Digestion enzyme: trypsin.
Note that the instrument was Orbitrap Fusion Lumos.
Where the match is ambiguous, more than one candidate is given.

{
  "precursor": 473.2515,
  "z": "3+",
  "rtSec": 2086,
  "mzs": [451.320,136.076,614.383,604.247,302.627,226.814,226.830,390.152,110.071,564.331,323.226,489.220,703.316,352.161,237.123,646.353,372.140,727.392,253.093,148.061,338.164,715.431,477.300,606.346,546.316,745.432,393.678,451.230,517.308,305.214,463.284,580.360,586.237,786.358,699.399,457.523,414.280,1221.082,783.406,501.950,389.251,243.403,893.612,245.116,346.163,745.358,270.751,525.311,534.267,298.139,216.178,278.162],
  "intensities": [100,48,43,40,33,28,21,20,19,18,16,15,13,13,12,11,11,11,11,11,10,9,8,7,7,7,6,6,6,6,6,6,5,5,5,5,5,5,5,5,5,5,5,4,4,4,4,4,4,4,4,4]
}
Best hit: DHHVDVTYK[TMTpro]
Confidence: 0.99
Modifications: a TMTpro tag on K9
Elemental formula: C57[13C]7H97N15[15N]2O19
Calculated mass: 1416.7322 Da
Matched intensity: 61%
Backbone bonds with an ion: 7 of 8
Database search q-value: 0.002
What each peak is:
110.071 → imm H
136.076 → imm Y
245.116 → b4^2
253.093 → b2
302.627 → b5^2
305.214 → cleaved tag
352.161 → b6^2
372.140 → b3-H2O
390.152 → b3
393.678 → b7-H2O^2
451.230 → internal HVDV
451.320 → y1
489.220 → b4
586.237 → b5-H2O
604.247 → b5
614.383 → y2
703.316 → b6
715.431 → y3
786.358 → b7-H2O